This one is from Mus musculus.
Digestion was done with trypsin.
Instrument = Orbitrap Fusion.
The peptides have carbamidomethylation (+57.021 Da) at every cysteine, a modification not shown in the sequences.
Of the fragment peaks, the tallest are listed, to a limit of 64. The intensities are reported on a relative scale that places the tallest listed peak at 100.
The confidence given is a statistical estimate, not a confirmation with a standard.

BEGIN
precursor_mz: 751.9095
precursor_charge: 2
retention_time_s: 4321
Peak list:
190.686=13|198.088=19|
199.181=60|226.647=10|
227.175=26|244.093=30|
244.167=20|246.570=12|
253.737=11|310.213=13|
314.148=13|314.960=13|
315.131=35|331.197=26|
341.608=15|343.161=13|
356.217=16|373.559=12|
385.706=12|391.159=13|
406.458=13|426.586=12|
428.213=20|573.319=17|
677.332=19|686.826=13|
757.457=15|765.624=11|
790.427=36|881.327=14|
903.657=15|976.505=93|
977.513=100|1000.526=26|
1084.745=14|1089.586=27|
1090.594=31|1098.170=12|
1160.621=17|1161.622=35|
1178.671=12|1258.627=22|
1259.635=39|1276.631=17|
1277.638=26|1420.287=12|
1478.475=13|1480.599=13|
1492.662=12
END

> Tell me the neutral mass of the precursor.
1501.804 Da = 2 × (m/z − 1.00728).

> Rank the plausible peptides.
ILT[+27.9949]FDQLALESPK (high)

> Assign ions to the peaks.
a2	199.181
b2	227.175
y2	244.167
y3	331.197
b3	356.217
FDQ internal	391.159
DQLA internal	428.213
y5	573.319
y7	757.457
y9	1000.526
y11-H2O	1258.627
b11	1259.635
y11	1276.631
y11 13C	1277.638

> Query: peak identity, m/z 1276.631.
The peak at m/z 1276.631 is the ion y11, which here means the last 11 residues (TFDQLALESPK), charge 1+.